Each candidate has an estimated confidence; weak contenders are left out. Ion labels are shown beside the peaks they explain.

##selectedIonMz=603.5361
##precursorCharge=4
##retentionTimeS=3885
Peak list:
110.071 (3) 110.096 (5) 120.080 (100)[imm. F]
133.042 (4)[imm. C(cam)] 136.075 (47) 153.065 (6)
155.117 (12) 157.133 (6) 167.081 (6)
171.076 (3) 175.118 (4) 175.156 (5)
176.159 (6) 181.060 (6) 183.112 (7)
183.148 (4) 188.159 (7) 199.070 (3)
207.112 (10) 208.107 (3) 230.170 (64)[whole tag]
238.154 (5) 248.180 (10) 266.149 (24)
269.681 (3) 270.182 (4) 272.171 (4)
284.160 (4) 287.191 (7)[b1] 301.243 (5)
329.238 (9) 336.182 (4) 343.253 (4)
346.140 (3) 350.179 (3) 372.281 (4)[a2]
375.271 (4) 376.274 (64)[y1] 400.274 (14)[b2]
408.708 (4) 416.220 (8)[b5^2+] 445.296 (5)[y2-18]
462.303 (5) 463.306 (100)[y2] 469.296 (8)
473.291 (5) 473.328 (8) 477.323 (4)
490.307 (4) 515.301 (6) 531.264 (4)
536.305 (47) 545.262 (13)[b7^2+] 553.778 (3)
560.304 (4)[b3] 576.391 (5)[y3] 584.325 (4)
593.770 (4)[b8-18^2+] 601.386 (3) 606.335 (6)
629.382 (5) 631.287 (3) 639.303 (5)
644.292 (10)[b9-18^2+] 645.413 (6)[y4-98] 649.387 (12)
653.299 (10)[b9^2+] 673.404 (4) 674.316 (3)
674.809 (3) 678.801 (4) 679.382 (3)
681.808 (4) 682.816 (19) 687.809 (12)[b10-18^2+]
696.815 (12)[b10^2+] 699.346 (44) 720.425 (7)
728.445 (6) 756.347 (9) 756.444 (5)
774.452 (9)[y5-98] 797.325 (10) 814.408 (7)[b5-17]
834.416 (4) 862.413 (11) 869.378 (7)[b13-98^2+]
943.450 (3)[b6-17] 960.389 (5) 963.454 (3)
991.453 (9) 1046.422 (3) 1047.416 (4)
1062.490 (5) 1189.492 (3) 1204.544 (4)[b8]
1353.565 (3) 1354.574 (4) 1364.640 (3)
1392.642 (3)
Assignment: (+229.16)-GLC(+57.02)RDEEDTSFES(+79.97)LSK(+229.16)
Chance of being right: 65%
Close rivals: (+229.16)-GLC(+57.02)RDEEDTS(+79.97)FESLSK(+229.16) - 20%; (+229.16)-GLC(+57.02)RDEEDT(+79.97)SFESLSK(+229.16) - 10%
Same sequence; the site is what is uncertain.
Neutral mass: 2410.115 Da

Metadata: In terms of species, the sample is from Homo sapiens. The sample: strain: KKU-100; material: biliary tract cancer cells; extract: IMAC phosphopeptide enrichment. Protease used: trypsin. The instrument was Q Exactive.